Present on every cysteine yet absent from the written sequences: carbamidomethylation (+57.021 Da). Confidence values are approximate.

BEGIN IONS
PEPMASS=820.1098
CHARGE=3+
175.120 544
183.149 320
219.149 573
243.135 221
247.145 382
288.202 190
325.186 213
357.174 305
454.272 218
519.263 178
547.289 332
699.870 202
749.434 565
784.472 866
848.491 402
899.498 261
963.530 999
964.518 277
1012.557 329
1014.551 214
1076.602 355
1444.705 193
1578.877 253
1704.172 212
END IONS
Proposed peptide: LENLQALTELEQLDVSFNLLR (90%)
Mods: none
Chemical formula: C109H180N28O36
Error: -1.6 ppm
Backbone bonds with an ion: 8 of 20
From protein: Protein phosphatase 1 regulatory subunit 7 (ppp1r7, Q32PL1)
Location: 120-140
Stretches of unproven order: L1-E2, L4-Q12, S16-L19
Fragment annotation:
175.12,y1+
243.14,b2+
288.20,y2+
357.17,b3+
749.43,y6+
848.49,y7+
963.53,y8+
1076.60,y9+

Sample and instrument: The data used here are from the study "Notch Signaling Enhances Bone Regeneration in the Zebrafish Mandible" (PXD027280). Organism of origin: Danio rerio. Experimental condition: material: regenerating mandible tissue. Proteins were proteolysed with trypsin. MS used: Q Exactive HF. The software merged each recognised isotope cluster into one peak at charge 1.